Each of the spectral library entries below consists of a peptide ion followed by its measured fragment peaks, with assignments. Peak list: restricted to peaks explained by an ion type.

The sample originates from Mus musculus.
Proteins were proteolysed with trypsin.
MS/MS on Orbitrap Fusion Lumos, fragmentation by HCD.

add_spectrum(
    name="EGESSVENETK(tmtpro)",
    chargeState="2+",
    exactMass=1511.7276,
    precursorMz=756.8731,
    peak_list={102.055: (12, "a1"), 159.113: (5, "internal-SV-28"), 169.061: (16, "b2-18"), 187.072: (19, "b2"), 187.108: (5, "internal-SV"), 199.071: (10, "internal-ES-18"), 201.123: (3, "internal-VE-28"), 217.082: (8, "internal-ES"), 226.082: (5, "internal-EN-18"), 229.118: (9, "internal-VE"), 244.093: (6, "internal-EN"), 256.093: (5, "internal-GES-18"), 274.104: (9, "internal-GES"), 288.119: (3, "a3"), 298.104: (44, "b3-18"), 298.139: (4, "internal-SVE-18"), 305.214: (10, "intact tag"), 316.114: (13, "b3"), 316.150: (3, "internal-SVE"), 385.136: (19, "b4-18"), 403.148: (4, "b4"), 451.320: (69, "y1"), 472.169: (12, "b5-18"), 472.203: (3, "internal-VENE"), 490.179: (3, "b5"), 534.357: (5, "y2-18"), 552.368: (100, "y2"), 571.237: (7, "b6-18"), 663.402: (14, "y3-18"), 681.411: (44, "y3"), 700.278: (4, "b7-18"), 777.445: (5, "y4-18"), 778.428: (9, "y4-17"), 795.454: (70, "y4"), 906.486: (22, "y5-18"), 907.466: (14, "y5-17"), 924.497: (83, "y5"), 1023.565: (20, "y6"), 1092.594: (3, "y7-18"), 1093.564: (3, "y7-17"), 1110.597: (14, "y7"), 1197.625: (4, "y8")}
)
Reliability: 0.99

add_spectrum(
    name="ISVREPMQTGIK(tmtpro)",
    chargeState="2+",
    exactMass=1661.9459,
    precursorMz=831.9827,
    peak_list={201.123: (24, "b2"), 282.182: (16, "b3-18"), 305.213: (29, "intact tag"), 357.159: (26, "internal-PMQ"), 428.295: (18, "a4"), 439.267: (13, "b4-17"), 451.320: (100, "y1"), 456.293: (68, "b4"), 557.341: (62, "a5"), 564.404: (19, "y2"), 568.307: (18, "b5-17"), 585.335: (78, "b5"), 621.426: (47, "y3"), 722.474: (51, "y4"), 775.441: (14, "y11^2+"), 813.428: (29, "b7"), 822.973: (40, "precursor-18^2+"), 850.530: (17, "y5"), 941.487: (30, "b8"), 1042.536: (14, "b9"), 1078.628: (73, "y7"), 1099.552: (25, "b10"), 1184.642: (84, "a11"), 1212.646: (34, "b11")}
)
Reliability: 0.99

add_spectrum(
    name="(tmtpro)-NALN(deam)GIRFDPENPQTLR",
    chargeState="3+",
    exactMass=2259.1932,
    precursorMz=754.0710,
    peak_list={101.071: (4, "immonium Q"), 102.055: (7, "immonium E"), 120.080: (11, "immonium F"), 175.119: (40, "y1"), 305.214: (28, "intact tag"), 419.256: (9, "b1"), 490.296: (16, "b2"), 614.368: (10, "y5"), 653.860: (43, "b9^2+"), 718.406: (22, "b4"), 766.905: (13, "b11^2+"), 771.906: (61, "y13^2+"), 823.928: (18, "b12^2+"), 829.422: (14, "y14^2+"), 888.509: (12, "b6"), 954.500: (100, "y8")}
)
Reliability: 0.99